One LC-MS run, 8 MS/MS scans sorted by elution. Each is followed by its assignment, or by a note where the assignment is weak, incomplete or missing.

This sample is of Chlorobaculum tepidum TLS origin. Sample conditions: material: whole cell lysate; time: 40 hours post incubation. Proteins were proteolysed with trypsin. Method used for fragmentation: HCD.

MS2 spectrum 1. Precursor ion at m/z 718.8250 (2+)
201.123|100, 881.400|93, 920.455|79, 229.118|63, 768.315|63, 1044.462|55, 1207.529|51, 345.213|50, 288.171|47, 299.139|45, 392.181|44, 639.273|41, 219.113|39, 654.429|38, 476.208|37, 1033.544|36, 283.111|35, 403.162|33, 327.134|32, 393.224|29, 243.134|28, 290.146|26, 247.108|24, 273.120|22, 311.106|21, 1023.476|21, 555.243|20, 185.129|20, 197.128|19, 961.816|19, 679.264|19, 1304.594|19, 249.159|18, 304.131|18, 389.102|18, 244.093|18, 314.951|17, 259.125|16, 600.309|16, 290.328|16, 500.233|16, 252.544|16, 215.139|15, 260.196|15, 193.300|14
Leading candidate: DIYYLEYGEDR picked at isotope +1
Est. probability: 0.99
Runners-up: none
Elemental formula: C65H90N14O23
Theoretical neutral mass: 1434.6303 Da
Organism: Chlorobaculum tepidum
Assigned peaks:
m/z 201.123: a2
m/z 215.139: int. LE-CO
m/z 229.118: b2
m/z 243.134: int. LE
m/z 273.120: y2-NH3
m/z 290.146: y2
m/z 299.139: int. YY-CO
m/z 327.134: int. YY
m/z 392.181: b3
m/z 476.208: y4
m/z 555.243: b4
m/z 639.273: y5
m/z 768.315: y6
m/z 881.400: y7
m/z 1044.462: y8
m/z 1207.529: y9

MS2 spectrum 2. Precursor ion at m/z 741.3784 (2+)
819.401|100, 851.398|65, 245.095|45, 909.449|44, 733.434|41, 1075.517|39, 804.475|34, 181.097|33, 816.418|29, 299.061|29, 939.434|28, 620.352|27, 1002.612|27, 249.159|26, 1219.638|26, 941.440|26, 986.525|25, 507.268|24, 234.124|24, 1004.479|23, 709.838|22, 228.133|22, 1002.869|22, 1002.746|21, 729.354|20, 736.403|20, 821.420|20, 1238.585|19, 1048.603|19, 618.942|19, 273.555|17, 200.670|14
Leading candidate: NFGDDKAIIGGFAR picked at isotope +1
Est. probability: 0.85
Runners-up: other (0.15)
Elemental formula: C66H101N19O20
Theoretical neutral mass: 1479.7470 Da
Organism: Chlorobaculum tepidum
Assigned peaks:
m/z 228.133: int. IGG
m/z 234.124: a2
m/z 245.095: b2-NH3
m/z 507.268: y5
m/z 620.352: y6
m/z 733.434: y7
m/z 804.475: y8
m/z 1219.638: y12

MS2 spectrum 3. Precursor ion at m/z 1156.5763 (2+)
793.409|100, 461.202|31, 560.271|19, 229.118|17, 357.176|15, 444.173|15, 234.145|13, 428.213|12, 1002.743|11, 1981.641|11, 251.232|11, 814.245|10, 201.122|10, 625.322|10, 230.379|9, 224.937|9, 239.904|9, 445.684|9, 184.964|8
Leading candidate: DLQAEDIVSSPYSIPAYEVSK picked at isotope +1
Est. probability: 0.90
Runners-up: none
Elemental formula: C103H159N23O37
Theoretical neutral mass: 2310.1267 Da
Organism: Chlorobaculum tepidum
Assigned peaks:
m/z 201.122: a2
m/z 229.118: b2
m/z 234.145: y2
m/z 357.176: b3
m/z 428.213: b4
m/z 444.173: int. QAED
m/z 461.202: int. PAYE
m/z 560.271: int. PAYEV
m/z 625.322: y5
m/z 793.409: y7

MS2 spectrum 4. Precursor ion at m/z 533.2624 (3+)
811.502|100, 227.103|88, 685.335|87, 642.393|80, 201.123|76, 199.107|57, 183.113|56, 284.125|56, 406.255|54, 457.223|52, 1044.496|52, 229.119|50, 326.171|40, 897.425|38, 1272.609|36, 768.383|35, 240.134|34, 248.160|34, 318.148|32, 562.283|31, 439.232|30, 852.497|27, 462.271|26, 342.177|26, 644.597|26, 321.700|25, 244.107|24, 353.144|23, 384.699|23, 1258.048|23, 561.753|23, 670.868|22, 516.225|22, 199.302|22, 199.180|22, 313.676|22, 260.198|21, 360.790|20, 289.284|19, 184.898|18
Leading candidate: LDPEVFEAIANETK and a sodium ion in place of a proton (+21.982 Da), position not fixed by the fragments
Est. probability: 0.40
Runners-up: other (0.60)
Assigned peaks:
m/z 201.123: a2
m/z 229.119: b2
m/z 248.160: y2
m/z 284.125: y5-NH3 2+
m/z 326.171: b3
m/z 384.699: y7 2+
m/z 457.223: y12 3+
m/z 685.335: y12 2+
m/z 768.383: y7
m/z 897.425: y8
m/z 1044.496: y9
m/z 1272.609: y11

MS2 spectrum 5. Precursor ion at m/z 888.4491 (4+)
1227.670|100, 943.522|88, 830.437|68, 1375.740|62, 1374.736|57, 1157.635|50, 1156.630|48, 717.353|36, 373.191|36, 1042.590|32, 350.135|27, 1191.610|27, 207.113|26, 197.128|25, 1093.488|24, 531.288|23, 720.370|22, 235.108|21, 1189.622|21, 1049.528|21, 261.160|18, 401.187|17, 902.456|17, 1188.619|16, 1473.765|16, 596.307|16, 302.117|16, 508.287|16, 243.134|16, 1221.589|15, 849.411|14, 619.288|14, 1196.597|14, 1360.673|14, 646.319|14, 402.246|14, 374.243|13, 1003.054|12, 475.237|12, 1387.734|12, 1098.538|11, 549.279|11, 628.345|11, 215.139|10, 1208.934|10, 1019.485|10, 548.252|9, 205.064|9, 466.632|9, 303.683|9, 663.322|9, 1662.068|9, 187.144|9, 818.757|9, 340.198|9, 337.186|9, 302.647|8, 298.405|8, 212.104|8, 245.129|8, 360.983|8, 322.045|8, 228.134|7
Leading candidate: YADYTITNLDKLTYAGNLANLKDVESNPNYR picked at isotope +1
Est. probability: 0.85
Runners-up: other (0.15)
Elemental formula: C157H241N41O53
Theoretical neutral mass: 3548.7423 Da
Organism: Chlorobaculum tepidum
Assigned peaks:
m/z 207.113: a2
m/z 235.108: b2
m/z 350.135: b3
m/z 549.279: y4
m/z 663.322: y5
m/z 1093.488: y9
m/z 1221.589: y10

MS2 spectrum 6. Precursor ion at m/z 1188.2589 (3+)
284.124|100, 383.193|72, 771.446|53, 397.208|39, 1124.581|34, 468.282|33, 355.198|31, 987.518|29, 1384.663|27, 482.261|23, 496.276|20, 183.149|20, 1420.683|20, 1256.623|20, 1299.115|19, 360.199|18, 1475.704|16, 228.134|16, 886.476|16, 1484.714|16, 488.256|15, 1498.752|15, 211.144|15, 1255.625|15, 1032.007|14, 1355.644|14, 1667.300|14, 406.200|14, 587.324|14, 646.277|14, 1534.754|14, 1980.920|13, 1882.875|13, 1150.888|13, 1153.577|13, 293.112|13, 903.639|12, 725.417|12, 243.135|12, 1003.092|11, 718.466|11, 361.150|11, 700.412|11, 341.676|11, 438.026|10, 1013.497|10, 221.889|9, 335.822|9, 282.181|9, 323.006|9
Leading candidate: LPADVVQLEYELEYGTDKIEMHTDALVQGQR picked at isotope +2
Est. probability: 0.90
Runners-up: none
Elemental formula: C156H246N40O53S
Theoretical neutral mass: 3559.7505 Da
Organism: Chlorobaculum tepidum
Assigned peaks:
m/z 183.149: a2
m/z 211.144: b2
m/z 282.181: b3
m/z 284.124: int. PAD
m/z 360.199: y3
m/z 383.193: int. PADV
m/z 397.208: b4
m/z 406.200: int. LEY
m/z 468.282: a5
m/z 482.261: int. PADVV
m/z 488.256: y4
m/z 496.276: b5
m/z 587.324: y5
m/z 700.412: y6
m/z 771.446: y7
m/z 886.476: y8
m/z 987.518: y9
m/z 1124.581: y10
m/z 1153.577: b20 2+
m/z 1255.625: y11
m/z 1256.623: y11 isotope
m/z 1384.663: y12
m/z 1667.300: y29-NH3 2+

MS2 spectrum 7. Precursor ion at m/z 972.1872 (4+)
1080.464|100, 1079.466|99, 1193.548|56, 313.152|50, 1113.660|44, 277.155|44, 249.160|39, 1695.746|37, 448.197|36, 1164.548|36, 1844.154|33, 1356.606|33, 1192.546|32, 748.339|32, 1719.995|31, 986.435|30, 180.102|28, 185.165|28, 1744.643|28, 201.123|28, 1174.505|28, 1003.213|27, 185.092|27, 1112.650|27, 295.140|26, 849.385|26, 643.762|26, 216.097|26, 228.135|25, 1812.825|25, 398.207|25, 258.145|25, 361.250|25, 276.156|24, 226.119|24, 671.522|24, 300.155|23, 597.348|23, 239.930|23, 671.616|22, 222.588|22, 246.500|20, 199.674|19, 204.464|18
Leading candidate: YFHSMLDQ[Deamidated]GIYLAPSQFEAM[Oxidation]FTSFAHTDEDLEK
Est. probability: 0.45
Runners-up: YFHSMLDQGIYLAPSQ[Deamidated]FEAM[Oxidation]FTSFAHTDEDLEK (0.20); YFHSMLDQGIYLAPSQFEAM[Oxidation]FTSFAHTDEDLEK picked at isotope +1 (0.10); other (0.25)
Assigned peaks (first sequence):
m/z 258.145: y2-H2O
m/z 276.156: y2
m/z 295.140: int. PSQ-H2O
m/z 300.155: int. Q[Deamidated]GI
m/z 313.152: int. PSQ
m/z 448.197: b3
m/z 748.339: y6
m/z 849.385: y7
m/z 986.435: y8
m/z 1080.464: b9
m/z 1192.546: y31 3+
m/z 1193.548: b10
m/z 1356.606: b11

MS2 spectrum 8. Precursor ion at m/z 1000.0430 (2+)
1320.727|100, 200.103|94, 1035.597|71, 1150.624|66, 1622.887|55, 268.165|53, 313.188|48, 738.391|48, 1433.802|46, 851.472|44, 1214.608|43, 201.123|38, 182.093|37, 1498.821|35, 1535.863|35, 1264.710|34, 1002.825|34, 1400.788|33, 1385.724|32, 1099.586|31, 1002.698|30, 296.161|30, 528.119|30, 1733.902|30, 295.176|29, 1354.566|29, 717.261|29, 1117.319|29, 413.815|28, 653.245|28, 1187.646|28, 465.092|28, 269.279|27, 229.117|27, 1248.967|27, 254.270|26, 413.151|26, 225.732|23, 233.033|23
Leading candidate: QAISTLGLDAILYLM[Oxidation]GFR picked at isotope +1
Est. probability: 0.60
Runners-up: other (0.40)
Assigned peaks:
m/z 182.093: b2-H2O
m/z 200.103: b2
m/z 295.176: b3-H2O
m/z 296.161: b3-NH3
m/z 313.188: b3
m/z 738.391: y6-CH4SO
m/z 851.472: y7-CH4SO
m/z 1035.597: y9-CH4SO
m/z 1099.586: y9
m/z 1150.624: y10-CH4SO
m/z 1214.608: y10
m/z 1320.727: y12-CH4SO